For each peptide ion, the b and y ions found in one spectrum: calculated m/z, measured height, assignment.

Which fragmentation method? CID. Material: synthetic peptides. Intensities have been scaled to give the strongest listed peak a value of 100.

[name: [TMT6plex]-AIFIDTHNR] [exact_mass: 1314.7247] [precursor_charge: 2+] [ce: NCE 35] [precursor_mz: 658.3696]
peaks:
289.1619   1 = y2
301.2073   12 = b1
414.2914   12 = b2
426.2208   2 = y3
514.2924   3 = b7^2
527.2685   100 = y4
561.3598   12 = b3
571.3138   7 = b8^2
642.2954   6 = y5
674.4438   6 = b4
755.3795   5 = y6
789.4708   99 = b5
890.5185   5 = b6
902.4479   15 = y7
1015.5320   9 = y8
1027.5774   3 = b7
1141.6204   6 = b8

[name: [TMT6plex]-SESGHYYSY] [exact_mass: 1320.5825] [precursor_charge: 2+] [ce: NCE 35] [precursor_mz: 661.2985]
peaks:
269.1132   4 = y2
364.1823   47 = b5^2
432.1765   17 = y3
445.7139   5 = b6^2
446.2448   100 = b2
527.2456   87 = b7^2
533.2769   2 = b3
570.7616   69 = b8^2
590.2983   10 = b4
595.2399   5 = y4
727.3572   36 = b5
732.2988   2 = y5
876.3522   2 = y7
890.4205   28 = b6
1053.4839   2 = b7

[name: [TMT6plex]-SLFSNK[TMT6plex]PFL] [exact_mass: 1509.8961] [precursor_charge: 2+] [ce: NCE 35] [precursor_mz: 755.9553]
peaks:
279.1703   1 = y2
317.2022   22 = b1
376.2231   23 = y3
430.2863   27 = b2
541.3158   1 = y7^2
568.3474   100 = b6^2
577.3547   29 = b3
597.8578   1 = y8^2
616.8738   8 = b7^2
664.3867   13 = b4
690.4080   53 = b8^2
733.4810   42 = y4
778.4297   16 = b5
847.5239   15 = y5
934.5559   39 = y6
1081.6244   36 = y7
1135.6876   28 = b6
1194.7084   15 = y8

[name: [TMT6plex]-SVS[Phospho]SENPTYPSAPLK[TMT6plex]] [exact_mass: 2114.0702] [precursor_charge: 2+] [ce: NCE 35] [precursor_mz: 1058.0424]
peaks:
376.2757   22 = y1
416.2707   6 = b2
489.3598   4 = y2
583.2690   1 = b3
586.4125   22 = y3
657.4497   9 = y4
658.8742   4 = y10^2
670.3010   2 = b4
723.3955   4 = y11^2
744.4817   7 = y5
766.9116   5 = y12^2
799.3436   15 = b5
841.5345   100 = y6
850.4107   4 = y13^2
899.9449   9 = y14^2
913.3865   25 = b6
1004.5978   89 = y7
1010.4393   42 = b7
1105.6455   5 = y8
1111.4871   3 = b8
1202.6982   33 = y9
1274.5503   17 = b9
1316.7412   11 = y10
1371.6031   3 = b10
1445.7838   3 = y11
1458.6351   1 = b11
1529.6722   4 = b12
1532.8158   6 = y12
1699.8142   1 = y13
1739.8091   4 = b14

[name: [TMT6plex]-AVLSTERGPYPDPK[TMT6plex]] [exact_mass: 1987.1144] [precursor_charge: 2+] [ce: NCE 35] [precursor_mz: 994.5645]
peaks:
376.2757   4 = y1
473.3285   55 = y2
513.3598   1 = b3
685.4082   2 = y4
758.4039   42 = b12^2
830.4821   2 = b6
945.5243   5 = y6
1002.5458   1 = y7
1158.6469   2 = y8
1303.7208   4 = b10
1475.7692   2 = y11
1515.8004   100 = b12
1588.8533   1 = y12

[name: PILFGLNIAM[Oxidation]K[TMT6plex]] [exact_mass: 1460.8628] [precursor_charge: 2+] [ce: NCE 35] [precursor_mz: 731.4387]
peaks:
211.1441   3 = b2
324.2282   16 = b3
376.2757   36 = y1
471.2966   12 = b4
496.2940   4 = y7^2
523.3112   28 = y2
528.3181   14 = b5
569.8282   10 = y8^2
594.3483   100 = y3
626.3702   49 = y9^2
641.4021   35 = b6
682.9123   26 = y10^2
707.4323   34 = y4
755.4450   11 = b7
821.4752   53 = y5
868.5291   41 = b8
934.5593   15 = y6
939.5662   7 = b9
991.5807   47 = y7
1086.6016   11 = b10
1138.6492   27 = y8
1251.7333   6 = y9

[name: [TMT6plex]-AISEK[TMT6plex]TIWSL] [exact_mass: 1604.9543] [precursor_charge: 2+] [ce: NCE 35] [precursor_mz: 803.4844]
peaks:
301.2073   9 = b1
405.2133   1 = y3
414.2914   9 = b2
494.3156   12 = b5^2
501.3234   3 = b3
544.8394   56 = b6^2
601.3815   88 = b7^2
630.3660   20 = b4
694.4211   100 = b8^2
737.9371   48 = b9^2
976.6029   11 = y6
987.6239   3 = b5
1088.6716   4 = b6
1105.6455   4 = y7
1192.6775   14 = y8
1201.7556   7 = b7
1305.7616   9 = y9

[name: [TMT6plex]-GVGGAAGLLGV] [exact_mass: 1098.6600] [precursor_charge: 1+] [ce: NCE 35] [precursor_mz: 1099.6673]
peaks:
386.2601   6 = b2
443.2816   5 = b3
500.3030   11 = b4
529.3344   3 = y6
571.3401   27 = b5
600.3715   2 = y7
642.3773   28 = b6
657.3930   1 = y8
699.3987   45 = b7
714.4145   3 = y9
812.4828   88 = b8
813.4828   7 = y10
925.5668   100 = b9
982.5883   68 = b10

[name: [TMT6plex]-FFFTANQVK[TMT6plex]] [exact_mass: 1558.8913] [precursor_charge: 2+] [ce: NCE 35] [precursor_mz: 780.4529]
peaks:
359.2265   3 = y4^2
376.2757   86 = y1
377.2386   82 = b1
475.3441   41 = y2
524.3070   65 = b2
603.4027   27 = y3
671.3754   63 = b3
717.4457   55 = y4
772.4232   91 = b4
788.4828   39 = y5
843.4603   32 = b5
889.5305   77 = y6
957.5032   27 = b6
1036.5989   73 = y7
1085.5618   47 = b7
1183.6672   75 = y8
1184.6301   100 = b8

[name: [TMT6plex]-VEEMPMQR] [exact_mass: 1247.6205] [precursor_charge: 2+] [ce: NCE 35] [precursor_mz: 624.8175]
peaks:
175.1190   2 = y1
303.1775   3 = y2
329.2386   19 = b1
331.6593   1 = y5^2
434.2180   1 = y3
458.2812   33 = b2
531.2708   27 = y4
587.3238   87 = b3
662.3113   73 = y5
718.3643   100 = b4
791.3539   35 = y6
815.4171   6 = b5
920.3964   45 = y7
946.4575   33 = b6
1074.5161   27 = b7

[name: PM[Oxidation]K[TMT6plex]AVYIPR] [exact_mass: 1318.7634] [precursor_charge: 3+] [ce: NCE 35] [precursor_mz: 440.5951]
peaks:
175.1190   4 = y1
245.0954   11 = b2
272.1717   5 = y2
301.6803   53 = b3^2
324.1974   2 = y5^2
337.1989   63 = b4^2
385.2558   10 = y3
386.7331   61 = b5^2
468.2647   8 = b6^2
524.8068   2 = b7^2
538.3449   53 = y7^2
548.3191   100 = y4
573.3331   3 = b8^2
602.3533   3 = b3
611.8626   27 = y8^2
647.3875   25 = y5
718.4246   11 = y6

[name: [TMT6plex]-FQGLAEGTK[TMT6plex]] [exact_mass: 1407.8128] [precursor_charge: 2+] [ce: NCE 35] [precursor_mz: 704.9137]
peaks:
367.7159   2 = y5^2
376.2757   66 = y1
377.2386   54 = b1
477.3234   26 = y2
505.2972   52 = b2
516.7980   4 = y8^2
534.3448   100 = y3
562.3187   42 = b3
663.3875   54 = y4
675.4027   73 = b4
734.4246   75 = y5
746.4398   94 = b5
847.5087   33 = y6
875.4824   79 = b6
904.5301   82 = y7
932.5039   13 = b7
1032.5887   38 = y8
1033.5516   32 = b8

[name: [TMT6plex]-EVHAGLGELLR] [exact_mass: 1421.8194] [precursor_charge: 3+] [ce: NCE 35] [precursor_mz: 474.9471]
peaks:
175.1190   10 = y1
288.2030   4 = y2
294.1792   1 = y5^2
298.1737   82 = b3^2
333.6923   39 = b4^2
350.7213   7 = y6^2
359.2128   19 = b1
362.2030   100 = b5^2
379.2320   2 = y7^2
401.2871   12 = y3
414.7505   4 = y8^2
418.7450   37 = b6^2
447.2558   16 = b7^2
458.2812   33 = b2
483.2800   4 = y9^2
511.7770   12 = b8^2
530.3297   12 = y4
532.8142   11 = y10^2
568.3191   16 = b9^2
587.3511   78 = y5
595.3401   28 = b3
624.8611   11 = b10^2
666.3773   1 = b4
700.4352   15 = y6
723.3987   3 = b5
757.4567   48 = y7
828.4938   28 = y8

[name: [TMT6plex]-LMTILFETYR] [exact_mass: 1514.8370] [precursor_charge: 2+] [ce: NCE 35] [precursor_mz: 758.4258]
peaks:
338.1823   5 = y2
343.2543   44 = b1
439.2299   44 = y3
474.2948   34 = b2
568.2725   9 = y4
575.3424   42 = b3
688.4265   58 = b4
715.3409   27 = y5
801.5106   100 = b5
828.4250   42 = y6
941.5091   30 = y7
948.5790   43 = b6
1042.5568   60 = y8
1077.6216   61 = b7
1173.5973   94 = y9
1178.6692   20 = b8
1341.7325   6 = b9